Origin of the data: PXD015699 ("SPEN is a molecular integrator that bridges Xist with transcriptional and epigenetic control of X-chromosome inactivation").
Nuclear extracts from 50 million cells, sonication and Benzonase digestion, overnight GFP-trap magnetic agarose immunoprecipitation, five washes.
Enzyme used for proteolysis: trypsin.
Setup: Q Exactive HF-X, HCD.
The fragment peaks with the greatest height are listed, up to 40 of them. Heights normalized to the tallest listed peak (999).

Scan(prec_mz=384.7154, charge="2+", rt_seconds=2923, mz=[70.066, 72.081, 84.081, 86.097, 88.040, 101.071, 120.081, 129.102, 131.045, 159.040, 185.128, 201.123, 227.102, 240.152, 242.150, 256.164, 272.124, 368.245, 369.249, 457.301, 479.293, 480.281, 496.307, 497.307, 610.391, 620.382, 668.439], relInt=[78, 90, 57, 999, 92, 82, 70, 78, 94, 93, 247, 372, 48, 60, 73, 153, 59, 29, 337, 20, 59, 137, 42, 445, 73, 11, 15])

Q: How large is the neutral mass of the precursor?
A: 767.416 Da, the result of (m/z minus 1.00728) times 2.

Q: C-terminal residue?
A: R = arginine.

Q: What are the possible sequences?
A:
1. SLTPNAR[+10.0083], probability 0.95

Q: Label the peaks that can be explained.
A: [(86.097, "imm(L/I)"), (201.123, "b2"), (185.128, "y1"), (256.164, "y2"), (70.066, "imm(P)")]

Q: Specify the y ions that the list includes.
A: y1 and y2.

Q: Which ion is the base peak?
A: At m/z 86.097 the ion is imm(L/I), which denotes the immonium ion of leucine or isoleucine.

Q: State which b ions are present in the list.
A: b2.

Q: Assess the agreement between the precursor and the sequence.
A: Theoretical m/z 384.7155; mass error -0.4 ppm.